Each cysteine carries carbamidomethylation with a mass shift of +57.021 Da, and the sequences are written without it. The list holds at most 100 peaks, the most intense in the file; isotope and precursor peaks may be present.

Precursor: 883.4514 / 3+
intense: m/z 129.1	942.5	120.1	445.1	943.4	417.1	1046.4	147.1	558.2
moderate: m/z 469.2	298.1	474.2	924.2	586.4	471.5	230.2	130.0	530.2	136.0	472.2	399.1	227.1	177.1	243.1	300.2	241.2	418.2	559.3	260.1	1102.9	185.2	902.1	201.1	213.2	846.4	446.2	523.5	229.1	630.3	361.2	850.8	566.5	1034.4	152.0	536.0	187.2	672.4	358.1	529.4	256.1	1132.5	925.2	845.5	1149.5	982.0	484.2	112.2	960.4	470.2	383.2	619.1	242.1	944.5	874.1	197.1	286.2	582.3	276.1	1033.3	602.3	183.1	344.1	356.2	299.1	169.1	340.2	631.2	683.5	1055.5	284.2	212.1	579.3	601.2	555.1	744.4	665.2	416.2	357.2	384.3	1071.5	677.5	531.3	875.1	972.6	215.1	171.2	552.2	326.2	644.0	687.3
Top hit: (-18.01)-EEGFIEDFKVEGDTKPELELTLK
Estimated confidence: 90%
Mods: cyclisation to pyroglutamate on the N-terminus
Monoisotopic mass: 2647.3269 Da
Mass error: +2.1 ppm
Intensity explained: 40%
Bonds covered: 13 of 22
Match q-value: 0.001
Interpreted peaks: 120.1 -> F immonium, 129.1 -> y1-18, 147.1 -> y1, 243.1 -> y2-17, 260.1 -> y2, 298.1 -> b3, 344.1 -> y3-17 or b6(2+), 361.2 -> y3, 445.1 -> b4, 446.2 -> b4 M+1, 474.2 -> y4, 558.2 -> b5, 644.0 -> y11(2+), 672.4 -> y12(2+), 687.3 -> b6, 845.5 -> y7, 924.2 -> y16(2+), 942.5 -> y8, 943.4 -> y8 M+1, 1046.4 -> y18(2+)

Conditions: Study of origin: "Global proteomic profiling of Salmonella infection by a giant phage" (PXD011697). The sample was prepared from Salmonella phage SPN3US. Conditions of this sample: material: cells; medium: M9CA medium with glucose. Enzyme used for proteolysis: trypsin. For these measurements the instrument was Orbitrap Fusion Lumos. Low-resolution MS/MS; allow 0.5 m/z on fragment masses.